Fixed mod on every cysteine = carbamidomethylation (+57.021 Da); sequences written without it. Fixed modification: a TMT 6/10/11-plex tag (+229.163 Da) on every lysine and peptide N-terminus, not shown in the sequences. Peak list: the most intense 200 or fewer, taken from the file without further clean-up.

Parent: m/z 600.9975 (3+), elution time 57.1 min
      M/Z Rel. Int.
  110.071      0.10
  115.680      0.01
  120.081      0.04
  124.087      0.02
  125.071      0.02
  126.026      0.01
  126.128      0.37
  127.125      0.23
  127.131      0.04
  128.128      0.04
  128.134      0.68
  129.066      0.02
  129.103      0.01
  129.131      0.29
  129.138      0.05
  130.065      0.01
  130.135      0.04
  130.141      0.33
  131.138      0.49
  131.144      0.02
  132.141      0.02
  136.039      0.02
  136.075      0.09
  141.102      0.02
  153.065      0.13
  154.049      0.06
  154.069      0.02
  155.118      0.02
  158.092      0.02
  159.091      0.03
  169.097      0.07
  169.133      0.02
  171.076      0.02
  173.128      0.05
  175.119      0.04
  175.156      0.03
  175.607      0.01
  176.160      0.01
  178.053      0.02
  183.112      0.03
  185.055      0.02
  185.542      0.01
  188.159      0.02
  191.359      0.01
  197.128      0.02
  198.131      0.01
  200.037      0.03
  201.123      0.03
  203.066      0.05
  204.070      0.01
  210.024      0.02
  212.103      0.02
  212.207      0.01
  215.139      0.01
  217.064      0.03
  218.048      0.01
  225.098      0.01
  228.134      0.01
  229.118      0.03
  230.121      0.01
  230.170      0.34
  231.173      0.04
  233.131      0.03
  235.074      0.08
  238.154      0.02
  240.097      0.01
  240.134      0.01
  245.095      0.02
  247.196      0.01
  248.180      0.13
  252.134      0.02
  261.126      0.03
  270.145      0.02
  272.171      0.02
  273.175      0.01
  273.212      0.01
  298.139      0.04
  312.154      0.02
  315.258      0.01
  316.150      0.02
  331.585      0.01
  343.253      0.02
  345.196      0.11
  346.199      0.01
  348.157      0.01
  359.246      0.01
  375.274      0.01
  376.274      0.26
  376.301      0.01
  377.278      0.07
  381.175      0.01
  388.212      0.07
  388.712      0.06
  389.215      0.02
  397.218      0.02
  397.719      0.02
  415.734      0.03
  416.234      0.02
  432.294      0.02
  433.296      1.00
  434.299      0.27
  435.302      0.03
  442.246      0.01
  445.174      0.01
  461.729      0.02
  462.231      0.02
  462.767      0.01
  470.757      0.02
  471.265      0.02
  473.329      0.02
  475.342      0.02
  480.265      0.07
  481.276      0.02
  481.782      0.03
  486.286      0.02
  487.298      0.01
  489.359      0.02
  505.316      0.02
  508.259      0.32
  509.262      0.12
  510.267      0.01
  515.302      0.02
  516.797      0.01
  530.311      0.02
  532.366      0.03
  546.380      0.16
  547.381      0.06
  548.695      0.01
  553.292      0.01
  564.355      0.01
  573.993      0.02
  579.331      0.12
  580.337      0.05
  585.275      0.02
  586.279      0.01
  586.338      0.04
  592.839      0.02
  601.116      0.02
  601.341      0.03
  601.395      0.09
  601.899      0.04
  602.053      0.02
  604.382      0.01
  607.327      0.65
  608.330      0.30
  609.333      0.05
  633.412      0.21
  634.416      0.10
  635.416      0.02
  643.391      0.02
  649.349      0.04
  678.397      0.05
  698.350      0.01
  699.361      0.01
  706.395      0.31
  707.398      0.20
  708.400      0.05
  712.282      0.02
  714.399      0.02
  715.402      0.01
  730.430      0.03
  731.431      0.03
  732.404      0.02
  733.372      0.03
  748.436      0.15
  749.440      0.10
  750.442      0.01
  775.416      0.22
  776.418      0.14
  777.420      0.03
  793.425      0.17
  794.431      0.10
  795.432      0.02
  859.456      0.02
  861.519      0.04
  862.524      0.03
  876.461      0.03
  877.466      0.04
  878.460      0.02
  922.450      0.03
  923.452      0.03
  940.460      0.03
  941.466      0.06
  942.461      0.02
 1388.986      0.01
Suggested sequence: DYVVSM[+15.9949]LDSLGK (0.99)
Error: -2.1 ppm
Share of listed intensity explained: 77%
Backbone bonds with an ion: 11 of 11
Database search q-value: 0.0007
Precursor neutral mass: 1799.971 Da
Matched peaks: 376.274: y_1 | 433.296: y_2 | 546.380: y_3 | 633.412: y_4 | 748.436: y_5 | 861.519: y_6 | 345.196: b_1 | 508.259: b_2 | 607.327: b_3 | 706.395: b_4 | 793.425: b_5 | 940.460: b_6 | 359.246: y_1-NH3 | 730.430: y_5-H2O | 775.416: b_5-H2O | 876.461: b_6-CH4SO | 922.450: b_6-H2O | 480.265: a_2 | 579.331: a_3 | 678.397: a_4 | 173.128: internal SL-CO | 183.112: internal SL-H2O | 185.055: internal DS-H2O | 201.123: internal SL | 203.066: internal DS | 217.064: internal SM[+15.9949]-H2O | 229.118: internal LD | 233.131: internal M[+15.9949]L-CO | 235.074: internal SM[+15.9949] | 261.126: internal M[+15.9949]L | 298.139: internal LDS-H2O | 316.150: internal LDS | 348.157: internal SM[+15.9949]L | 136.075: imm. Y | 230.170: cleaved tag | 126.128: reporter | 127.125: reporter | 127.131: reporter | 128.128: reporter | 128.134: reporter | 129.131: reporter | 129.138: reporter | 130.135: reporter | 130.141: reporter | 131.138: reporter | 131.144: reporter | 132.141: reporter isotope | 204.070: internal DS isotope | 231.173: cleaved tag isotope | 346.199: b_1 isotope | 377.278: y_1 isotope | 434.299: y_2 isotope | 435.302: y_2 2nd isotope | 509.262: b_2 isotope | 510.267: b_2 2nd isotope | 547.381: y_3 isotope | 580.337: a_3 isotope | 608.330: b_3 isotope | 609.333: b_3 2nd isotope | 634.416: y_4 isotope | 635.416: y_4 2nd isotope | 707.398: b_4 isotope | 708.400: b_4 2nd isotope | 749.440: y_5 isotope | 750.442: y_5 2nd isotope | 776.418: b_5-H2O isotope | 777.420: b_5-H2O 2nd isotope | 794.431: b_5 isotope | 795.432: b_5 2nd isotope | 862.524: y_6 isotope | 923.452: b_6-H2O isotope

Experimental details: Digested with trypsin.